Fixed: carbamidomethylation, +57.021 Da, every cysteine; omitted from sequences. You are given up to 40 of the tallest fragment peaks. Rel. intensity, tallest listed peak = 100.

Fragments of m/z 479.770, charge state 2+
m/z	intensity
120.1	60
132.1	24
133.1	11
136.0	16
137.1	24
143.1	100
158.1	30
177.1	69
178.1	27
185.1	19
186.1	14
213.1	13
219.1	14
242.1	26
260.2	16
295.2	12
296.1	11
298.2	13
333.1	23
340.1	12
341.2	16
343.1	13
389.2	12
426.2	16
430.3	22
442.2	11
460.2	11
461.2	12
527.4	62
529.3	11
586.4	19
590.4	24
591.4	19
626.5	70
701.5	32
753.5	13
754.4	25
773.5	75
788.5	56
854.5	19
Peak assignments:
- 120.1: imm. F
- 158.1: a2
- 185.1: y1
- 186.1: b2
- 333.1: b3
- 426.2: y4
- 527.4: y5
- 590.4: b6
- 626.5: y6
- 773.5: y7
Leading candidate: NAFVTGIAR(+10.01)
Conf.: 0.99
Modifications: a heavy SILAC label on R9; Backbone bonds with an ion: 6 of 8; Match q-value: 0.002; Measured neutral mass: 957.525 Da

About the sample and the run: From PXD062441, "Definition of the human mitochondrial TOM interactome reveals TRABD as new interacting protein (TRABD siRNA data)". organism=Homo sapiens. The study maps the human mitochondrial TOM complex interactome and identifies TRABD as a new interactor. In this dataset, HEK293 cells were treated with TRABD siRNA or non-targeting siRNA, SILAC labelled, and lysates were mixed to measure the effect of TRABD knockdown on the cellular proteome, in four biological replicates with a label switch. Recorded for this sample: strain: HEK293 Flp-In T-REx; material: whole cell lysate; medium: SILAC DMEM high glucose with 10% dialyzed FBS; time: 72 h after siRNA transfection; silac mix: TRABD siRNA versus non-targeting siRNA. For digestion, trypsin was used. The instrument in this experiment was Orbitrap Ascend; ions were fragmented by HCD. The fragment scans are low resolution (about ±0.5 m/z).